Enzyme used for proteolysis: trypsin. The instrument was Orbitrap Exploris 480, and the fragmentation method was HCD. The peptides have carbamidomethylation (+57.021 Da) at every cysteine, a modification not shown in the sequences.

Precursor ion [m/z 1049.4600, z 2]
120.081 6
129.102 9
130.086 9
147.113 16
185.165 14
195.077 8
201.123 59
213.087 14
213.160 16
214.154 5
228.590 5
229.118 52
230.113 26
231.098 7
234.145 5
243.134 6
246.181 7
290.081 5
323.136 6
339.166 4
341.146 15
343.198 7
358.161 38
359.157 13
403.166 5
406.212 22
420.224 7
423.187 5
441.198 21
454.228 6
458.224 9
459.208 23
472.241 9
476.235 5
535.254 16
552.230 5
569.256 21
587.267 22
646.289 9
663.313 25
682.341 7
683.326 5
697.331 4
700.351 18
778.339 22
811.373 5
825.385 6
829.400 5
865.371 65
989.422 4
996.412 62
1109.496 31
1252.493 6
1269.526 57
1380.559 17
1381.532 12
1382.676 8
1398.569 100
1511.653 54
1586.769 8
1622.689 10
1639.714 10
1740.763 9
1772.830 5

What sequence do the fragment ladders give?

Precursor m/z = 1049.4600, charge = 2+, neutral mass = 2096.905 Da.

From the C-terminus, the y series, with water plus one proton (19.018) as its origin:
y1 147.113: +128.095 = K
y2 246.181: +99.068 = V
y3 406.212: +160.031 = C(+57.02)
y4 535.254: +129.042 = E
y5 663.313: +128.059 = Q
y6 778.339: +115.026 = D
y7 865.371: +87.032 = S
y8 996.412: +131.041 = M
y9 1109.496: +113.084 = L/I
y10 1269.526: +160.030 = C(+57.02)
y11 1398.569: +129.043 = E
y12 1511.653: +113.084 = L/I
y13 1639.714: +128.061 = Q
y14 1740.763: +101.049 = T
Delta mass, final y ion to intact peptide (MH+): 357.15 = a stretch of undetermined residues

Stepping through the b ions from the N-terminus, beginning from a proton (1.007):
b2 229.118: +228.111 = possibly D + L/I, or E + V, or M + P (order not shown)
b3 358.161: +129.043 = E
b4 459.208: +101.047 = T
b5 587.267: +128.059 = Q
b6 700.351: +113.084 = L/I
b7 829.400: +129.049 = E
b8 989.422: +160.022 = C(+57.02)

From these steps alone: <gap 228.111>ETQLECLMSDQECVK. Leu and Ile weigh the same, so both are written L.

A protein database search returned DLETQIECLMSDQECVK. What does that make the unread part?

228.111: DL, 228.111 by calculation
Peptide mass: 2096.906 Da (calculated).

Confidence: 99%
Fragment annotation: 129.102 (y1-H2O), 130.086 (y1-NH3), 147.113 (y1), 201.123 (a2), 213.087 (ET-H2O internal), 229.118 (b2), 230.113 (TQ internal), 231.098 (ET internal), 243.134 (LE internal), 246.181 (y2), 290.081 (EC internal), 341.146 (ETQ-H2O internal), 343.198 (TQI internal), 358.161 (b3), 359.157 (ETQ internal), 403.166 (IEC internal), 406.212 (y3), 441.198 (b4-H2O), 459.208 (b4), 472.241 (LETQ internal), 535.254 (y4), 569.256 (b5-H2O), 587.267 (b5), 646.289 (y5-NH3), 663.313 (y5), 682.341 (b6-H2O), 683.326 (b6-NH3), 700.351 (b6), 778.339 (y6), 829.400 (b7), 865.371 (y7), 989.422 (b8), 996.412 (y8), 1109.496 (y9), 1252.493 (y10-NH3), 1269.526 (y10), 1380.559 (y11-H2O), 1381.532 (y11-NH3), 1398.569 (y11), 1511.653 (y12), 1622.689 (y13-NH3), 1639.714 (y13), 1740.763 (y14)